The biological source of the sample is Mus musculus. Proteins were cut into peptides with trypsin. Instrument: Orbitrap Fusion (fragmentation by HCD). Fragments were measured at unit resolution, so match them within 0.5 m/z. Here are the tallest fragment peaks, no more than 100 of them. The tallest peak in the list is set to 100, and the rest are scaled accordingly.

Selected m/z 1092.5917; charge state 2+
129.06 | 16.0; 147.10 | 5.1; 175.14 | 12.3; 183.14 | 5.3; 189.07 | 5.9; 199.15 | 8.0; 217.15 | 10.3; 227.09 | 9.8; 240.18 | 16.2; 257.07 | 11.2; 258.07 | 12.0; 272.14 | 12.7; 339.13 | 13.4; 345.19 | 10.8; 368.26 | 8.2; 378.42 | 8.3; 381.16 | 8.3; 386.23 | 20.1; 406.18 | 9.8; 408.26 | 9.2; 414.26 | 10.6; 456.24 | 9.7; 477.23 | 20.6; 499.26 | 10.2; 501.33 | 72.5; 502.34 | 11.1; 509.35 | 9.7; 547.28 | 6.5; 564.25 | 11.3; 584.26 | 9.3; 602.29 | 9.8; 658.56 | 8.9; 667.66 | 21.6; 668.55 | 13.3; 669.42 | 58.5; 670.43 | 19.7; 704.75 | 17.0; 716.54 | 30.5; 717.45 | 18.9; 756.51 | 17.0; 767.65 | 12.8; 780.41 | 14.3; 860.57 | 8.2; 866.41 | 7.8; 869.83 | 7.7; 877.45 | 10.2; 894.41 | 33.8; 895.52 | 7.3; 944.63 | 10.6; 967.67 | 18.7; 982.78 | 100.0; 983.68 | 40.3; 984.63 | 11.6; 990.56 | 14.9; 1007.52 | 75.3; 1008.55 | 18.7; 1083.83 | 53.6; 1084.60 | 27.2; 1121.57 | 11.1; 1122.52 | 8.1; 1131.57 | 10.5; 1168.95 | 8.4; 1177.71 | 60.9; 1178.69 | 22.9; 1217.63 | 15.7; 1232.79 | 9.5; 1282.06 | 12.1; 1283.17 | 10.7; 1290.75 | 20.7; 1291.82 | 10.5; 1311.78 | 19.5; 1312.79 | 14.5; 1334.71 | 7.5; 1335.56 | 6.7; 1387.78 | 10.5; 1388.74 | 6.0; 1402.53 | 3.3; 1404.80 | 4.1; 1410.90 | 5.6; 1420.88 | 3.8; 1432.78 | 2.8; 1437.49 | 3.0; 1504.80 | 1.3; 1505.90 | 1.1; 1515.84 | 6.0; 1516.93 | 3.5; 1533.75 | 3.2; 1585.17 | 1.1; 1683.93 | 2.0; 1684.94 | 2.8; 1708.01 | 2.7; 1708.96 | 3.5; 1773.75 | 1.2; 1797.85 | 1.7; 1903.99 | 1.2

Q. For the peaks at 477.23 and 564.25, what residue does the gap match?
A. The interval measures 87.02 and matches serine (S), residue mass 87.03.

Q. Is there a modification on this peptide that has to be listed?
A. Negative.

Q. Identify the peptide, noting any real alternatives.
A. NGPHASSSGVLPLGLQPAPGLSK (confident)

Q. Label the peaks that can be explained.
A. y1-H2O = 129.06 | y1 = 147.10 | y2-NH3 = 217.15 | y4-H2O = 386.23 | b4 = 406.18 | b5 = 477.23 | y5 = 501.33 | y5 iso1 = 502.34 | b6-NH3 = 547.28 | b6 = 564.25 | y7 = 669.42 | y7 iso1 = 670.43 | y16(2+) = 767.65 | y8-NH3 = 780.41 | a10 = 866.41 | b10-NH3 = 877.45 | b10 = 894.41 | b10 iso1 = 895.52 | y10 = 967.67 | b11-NH3 = 990.56 | b11 = 1007.52 | b11 iso1 = 1008.55 | p-H2O(2+) = 1083.83 | y12 = 1177.71 | y12 iso1 = 1178.69 | b13 = 1217.63 | y13 = 1290.75 | y13 iso1 = 1291.82 | b15 = 1387.78 | b15 iso1 = 1388.74 | b16 = 1515.84 | b18 = 1683.93 | y18 = 1708.01 | y18 iso1 = 1708.96

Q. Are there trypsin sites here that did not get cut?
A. Zero missed sites.

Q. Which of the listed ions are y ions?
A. y1, y5, y7, y10, y12, y13, y16 and y18.

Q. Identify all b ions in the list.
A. b4, b5, b6, b10, b11, b13, b15, b16 and b18.